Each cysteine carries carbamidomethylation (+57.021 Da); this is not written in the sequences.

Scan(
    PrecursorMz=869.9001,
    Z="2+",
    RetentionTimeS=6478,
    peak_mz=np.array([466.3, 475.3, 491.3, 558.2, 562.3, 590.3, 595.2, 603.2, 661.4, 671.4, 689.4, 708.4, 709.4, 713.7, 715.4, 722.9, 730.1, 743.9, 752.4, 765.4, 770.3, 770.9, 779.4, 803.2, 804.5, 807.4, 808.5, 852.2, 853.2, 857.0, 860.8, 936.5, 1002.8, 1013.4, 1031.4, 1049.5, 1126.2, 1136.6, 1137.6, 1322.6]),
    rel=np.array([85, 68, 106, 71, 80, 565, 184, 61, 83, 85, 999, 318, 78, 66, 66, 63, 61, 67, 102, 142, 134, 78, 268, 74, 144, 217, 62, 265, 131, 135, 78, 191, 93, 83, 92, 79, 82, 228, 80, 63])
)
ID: WDDGESLEVLERGAY 99%
Chemical formula: C76H111N19O28 | Calculated mass: 1737.7846 Da | Precursor error: +0.6 ppm | Intensity explained: 40% | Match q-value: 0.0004 | Protein match: Lysosomal alpha-glucosidase (GAA, P10253) | Residues: 859-873 | Precursor neutral mass: 1737.786 Da
Labelled peaks: 466.3 y4, 595.2 y5, 708.4 y6, 807.4 y7, 936.5 y8, 1049.5 y9, 1136.6 y10, 1322.6 y12, 603.2 b5, 803.2 b7, 1031.4 b9, 715.4 b12(2+), 743.9 b13(2+), 779.4 b14(2+), 1013.4 b9-H2O, 860.8 precursor-H2O(2+), 709.4 y6 isotope, 808.5 y7 isotope, 1137.6 y10 isotope

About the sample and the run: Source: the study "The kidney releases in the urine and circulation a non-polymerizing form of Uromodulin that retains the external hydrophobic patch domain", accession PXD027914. The sample material stems from Homo sapiens. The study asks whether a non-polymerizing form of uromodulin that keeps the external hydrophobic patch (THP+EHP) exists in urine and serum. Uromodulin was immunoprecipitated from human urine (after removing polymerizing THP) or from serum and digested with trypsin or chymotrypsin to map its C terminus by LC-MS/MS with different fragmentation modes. Cleavage enzyme: chymotrypsin. Fragmentation type: CID. Low-resolution MS/MS; allow 0.5 m/z on fragment masses.